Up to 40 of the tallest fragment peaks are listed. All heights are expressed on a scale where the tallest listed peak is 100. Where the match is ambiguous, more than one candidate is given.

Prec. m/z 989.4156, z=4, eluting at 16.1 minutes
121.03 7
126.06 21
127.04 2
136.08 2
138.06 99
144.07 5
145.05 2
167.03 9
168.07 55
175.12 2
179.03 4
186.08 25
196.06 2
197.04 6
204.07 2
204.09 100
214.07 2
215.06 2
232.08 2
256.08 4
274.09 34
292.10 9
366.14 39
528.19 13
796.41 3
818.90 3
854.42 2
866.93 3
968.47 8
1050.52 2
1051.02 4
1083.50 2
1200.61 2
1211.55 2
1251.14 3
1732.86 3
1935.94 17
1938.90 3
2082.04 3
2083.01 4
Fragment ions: none
Potential peptides: unknown

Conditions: The digest was prepared with trypsin. MS2 fragmentation method: HCD.